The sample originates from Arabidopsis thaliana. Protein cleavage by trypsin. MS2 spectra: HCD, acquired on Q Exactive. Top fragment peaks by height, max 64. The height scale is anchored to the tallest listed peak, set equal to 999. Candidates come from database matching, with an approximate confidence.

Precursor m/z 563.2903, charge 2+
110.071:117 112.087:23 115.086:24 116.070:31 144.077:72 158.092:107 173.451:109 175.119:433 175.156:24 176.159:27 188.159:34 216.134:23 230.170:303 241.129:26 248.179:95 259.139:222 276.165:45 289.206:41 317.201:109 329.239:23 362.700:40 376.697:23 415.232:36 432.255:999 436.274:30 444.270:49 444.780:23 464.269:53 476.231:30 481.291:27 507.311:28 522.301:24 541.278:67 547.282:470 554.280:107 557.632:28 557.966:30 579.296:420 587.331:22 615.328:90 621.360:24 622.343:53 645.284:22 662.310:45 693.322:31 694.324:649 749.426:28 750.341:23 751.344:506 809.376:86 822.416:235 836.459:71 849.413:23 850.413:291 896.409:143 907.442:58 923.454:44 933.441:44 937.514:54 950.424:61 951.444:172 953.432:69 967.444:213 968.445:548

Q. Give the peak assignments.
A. 432.26 [y4] | 694.32 [b4] | 751.34 [b5] | 547.28 [y5] | 175.12 [y1] | 579.30 [b3] | 230.17 [cleaved tag] | 850.41 [b6] | 822.42 [a6] | 259.14 [y2-NH3] | 317.20 [b1] | 554.28 [parent-H2O++] | 158.09 [y1-NH3] | 809.38 [y7] | 464.27 [b2] | 662.31 [y6] | 276.17 [y2] | 933.44 [b7-H2O] | 289.21 [a1] | 415.23 [y4-NH3] | 436.27 [a2] | 112.09 [imm R-NH3] | 645.28 [y6-NH3]

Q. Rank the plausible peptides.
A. (+229.16)-SFDDGVTR - 99%